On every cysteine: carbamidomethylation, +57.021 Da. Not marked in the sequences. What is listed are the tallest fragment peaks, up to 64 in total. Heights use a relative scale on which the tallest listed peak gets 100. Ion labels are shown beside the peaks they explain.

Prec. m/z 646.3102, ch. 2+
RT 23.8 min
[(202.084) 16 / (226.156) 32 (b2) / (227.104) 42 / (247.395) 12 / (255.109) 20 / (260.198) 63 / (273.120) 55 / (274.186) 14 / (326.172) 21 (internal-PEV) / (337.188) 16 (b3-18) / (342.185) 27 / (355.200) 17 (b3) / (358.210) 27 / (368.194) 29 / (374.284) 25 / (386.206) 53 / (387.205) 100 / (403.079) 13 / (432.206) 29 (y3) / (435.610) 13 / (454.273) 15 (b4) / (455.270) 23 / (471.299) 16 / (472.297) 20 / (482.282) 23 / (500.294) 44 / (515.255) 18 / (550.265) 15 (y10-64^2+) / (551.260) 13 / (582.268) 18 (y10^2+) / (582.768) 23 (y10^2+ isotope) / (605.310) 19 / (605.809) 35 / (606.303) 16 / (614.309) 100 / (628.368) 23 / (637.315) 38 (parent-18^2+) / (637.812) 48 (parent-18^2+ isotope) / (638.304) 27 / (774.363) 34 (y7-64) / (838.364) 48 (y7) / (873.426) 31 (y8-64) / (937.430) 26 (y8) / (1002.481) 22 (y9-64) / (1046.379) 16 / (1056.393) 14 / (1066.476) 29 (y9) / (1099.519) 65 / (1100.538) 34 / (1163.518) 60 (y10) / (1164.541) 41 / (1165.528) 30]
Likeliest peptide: KPEVSTAM(+15.99)PCR
ID confidence: 0.99
Runners-up: n/a
Modified residues: oxidation on M8 | Chemical formula: C52H90N16O18S2 | Calculated mass: 1290.6060 Da | Mass error: -0.2 ppm | Explained intensity: 32% | Bonds covered: 5 of 10 | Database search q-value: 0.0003 | Source protein: DUF302 domain-containing protein (aq_598, O66857) | Neutral mass: 1290.606 Da | Stretches of unproven order: S5-M8, P9-R11

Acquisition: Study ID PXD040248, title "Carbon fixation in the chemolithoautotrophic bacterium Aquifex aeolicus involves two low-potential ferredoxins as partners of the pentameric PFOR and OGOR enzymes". Source organism: Aquifex aeolicus. The proteins had been digested by trypsin. Instrument used: Q Exactive. Fragmentation used: HCD.